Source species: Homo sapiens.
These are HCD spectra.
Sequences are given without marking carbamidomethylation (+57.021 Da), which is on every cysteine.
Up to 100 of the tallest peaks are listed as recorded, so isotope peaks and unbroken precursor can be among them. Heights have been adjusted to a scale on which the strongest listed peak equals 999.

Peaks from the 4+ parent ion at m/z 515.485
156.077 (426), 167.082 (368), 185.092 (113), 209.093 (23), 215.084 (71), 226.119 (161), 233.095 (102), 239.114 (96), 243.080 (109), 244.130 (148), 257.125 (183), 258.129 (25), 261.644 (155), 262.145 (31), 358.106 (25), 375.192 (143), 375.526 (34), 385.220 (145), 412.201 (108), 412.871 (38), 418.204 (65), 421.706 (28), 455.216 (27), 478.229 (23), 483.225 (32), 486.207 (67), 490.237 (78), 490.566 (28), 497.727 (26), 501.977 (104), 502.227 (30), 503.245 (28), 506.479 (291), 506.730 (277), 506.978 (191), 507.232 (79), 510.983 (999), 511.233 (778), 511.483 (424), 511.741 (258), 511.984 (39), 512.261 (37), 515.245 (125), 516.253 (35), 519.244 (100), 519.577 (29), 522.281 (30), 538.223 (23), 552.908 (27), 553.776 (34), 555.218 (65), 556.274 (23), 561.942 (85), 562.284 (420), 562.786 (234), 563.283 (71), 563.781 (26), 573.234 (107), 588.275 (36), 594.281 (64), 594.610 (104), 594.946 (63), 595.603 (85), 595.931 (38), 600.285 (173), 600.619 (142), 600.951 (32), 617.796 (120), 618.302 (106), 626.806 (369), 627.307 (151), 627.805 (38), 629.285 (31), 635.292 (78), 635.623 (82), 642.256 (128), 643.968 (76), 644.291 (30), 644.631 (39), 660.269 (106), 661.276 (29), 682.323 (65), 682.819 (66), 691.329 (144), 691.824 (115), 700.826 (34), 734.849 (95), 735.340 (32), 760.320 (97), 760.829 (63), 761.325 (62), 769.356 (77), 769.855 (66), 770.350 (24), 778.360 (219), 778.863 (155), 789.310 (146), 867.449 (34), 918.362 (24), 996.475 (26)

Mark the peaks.
156.077 y1+
233.095 a2+
239.114 y2-H2O+
243.080 b2-H2O+
244.130 internal DK
257.125 y2+
258.129 y2+ M+1
261.644 y4++
262.145 y4++ M+1
358.106 b3-H2O+
375.192 y9+++
375.526 y9+++ M+1
385.220 y3+
418.204 y10+++
421.706 y14++++
483.225 y16++++
486.207 b4-H2O+
490.237 y12+++
490.566 y12+++ M+1
503.245 y8-NH3++
510.983 precursor-H2O++++
511.233 precursor-NH3++++
511.483 precursor-NH3++++ M+1
519.244 y13+++
519.577 y13+++ M+1
522.281 y4+
553.776 y9-NH3++
561.942 y14+++
562.284 y9++
562.786 y9++ M+1
563.283 y9++ M+2
563.781 y9++ M+3
573.234 b5-H2O+
600.285 y15+++
600.619 y15+++ M+1
600.951 y15+++ M+2
617.796 y10-H2O++
618.302 y10-H2O++ M+1
626.806 y10++
627.307 y10++ M+1
627.805 y10++ M+2
635.292 b16+++
635.623 b16+++ M+1
643.968 y16+++
660.269 b6-H2O+
661.276 b6-H2O+ M+1
682.323 y11-H2O++
682.819 y11-NH3++
691.329 y11++
691.824 y11++ M+1
734.849 y12++
760.320 b13-H2O++
760.829 b13-H2O++ M+1
761.325 b13-H2O++ M+2
769.356 y13-H2O++
769.855 y13-H2O++ M+1
770.350 y13-H2O++ M+2
778.360 y13++
778.863 y13++ M+1
789.310 b7-H2O+
918.362 b8-H2O+

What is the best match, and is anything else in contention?
1. EMDKSSQ[Deamidated]ETQRSEHKTH (high, 99%)